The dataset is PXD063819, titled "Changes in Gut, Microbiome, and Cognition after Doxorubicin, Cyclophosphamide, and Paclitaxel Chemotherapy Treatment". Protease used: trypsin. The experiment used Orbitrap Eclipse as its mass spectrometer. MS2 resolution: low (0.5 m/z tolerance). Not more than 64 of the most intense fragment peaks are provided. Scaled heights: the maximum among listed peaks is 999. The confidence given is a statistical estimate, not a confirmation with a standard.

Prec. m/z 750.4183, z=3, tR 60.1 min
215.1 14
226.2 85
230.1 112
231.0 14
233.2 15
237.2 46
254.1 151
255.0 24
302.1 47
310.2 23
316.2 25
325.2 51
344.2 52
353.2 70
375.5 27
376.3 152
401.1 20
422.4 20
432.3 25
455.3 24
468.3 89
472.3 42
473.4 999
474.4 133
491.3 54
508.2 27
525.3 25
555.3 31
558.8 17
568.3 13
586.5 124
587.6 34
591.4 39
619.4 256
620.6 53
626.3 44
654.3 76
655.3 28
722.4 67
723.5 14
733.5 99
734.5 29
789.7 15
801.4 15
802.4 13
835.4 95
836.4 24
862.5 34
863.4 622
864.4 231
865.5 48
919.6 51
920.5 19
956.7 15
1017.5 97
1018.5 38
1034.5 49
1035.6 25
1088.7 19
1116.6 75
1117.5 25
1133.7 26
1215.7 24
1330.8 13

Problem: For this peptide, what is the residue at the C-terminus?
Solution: K = lysine.

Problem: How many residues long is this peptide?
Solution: Number of residues: 16.

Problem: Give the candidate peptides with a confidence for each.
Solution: (tmt)-NFQMIPGVVDGEFLPK(tmt)
Confidence: 0.99

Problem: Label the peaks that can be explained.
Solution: 237.2 y2^2, 316.2 a1, 344.2 b1, 376.3 y1, 455.3 y2-H2O, 473.4 y2, 474.4 y2 M+1, 491.3 b2, 586.5 y3, 587.6 y3 M+1, 591.4 a3, 619.4 b3, 733.5 y4, 734.5 y4 M+1, 835.4 a5, 862.5 y5, 863.4 b5, 864.4 b5 M+1, 919.6 y6, 920.5 y6 M+1, 1017.5 b7, 1018.5 b7 M+1, 1034.5 y7, 1035.6 y7 M+1, 1116.6 b8, 1117.5 b8 M+1, 1133.7 y8, 1215.7 b9, 1330.8 b10

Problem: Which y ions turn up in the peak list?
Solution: y1, y2, y3, y4, y5, y6, y7 and y8.

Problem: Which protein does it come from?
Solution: Carboxylic ester hydrolase (Ces2g, E9PV38), residues 307 to 322.

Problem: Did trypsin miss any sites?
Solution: No site was missed.